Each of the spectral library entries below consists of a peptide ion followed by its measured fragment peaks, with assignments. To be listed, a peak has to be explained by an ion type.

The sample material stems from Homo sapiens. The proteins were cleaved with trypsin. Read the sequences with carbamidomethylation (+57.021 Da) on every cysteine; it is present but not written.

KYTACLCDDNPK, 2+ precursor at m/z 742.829
1193.504 (100) <y10>
1356.562 (55) <y11>
1092.449 (42) <y9>
1241.505 (29) <b10>
244.167 (26) <y2>
473.238 (22) <y4>
1021.407 (21) <y8>
358.212 (16) <y3>
748.303 (14) <y6>
1012.424 (14) <b8>
861.391 (14) <y7>
292.168 (13) <b2>
1127.470 (11) <b9>
393.213 (8) <b3>
737.366 (5) <b6>
226.158 (4) <y2-H2O>
274.157 (4) <b2-H2O>
588.269 (4) <y5>
1175.500 (4) <y10-H2O>
1004.402 (4) <y8-NH3>
Estimated probability: 0.99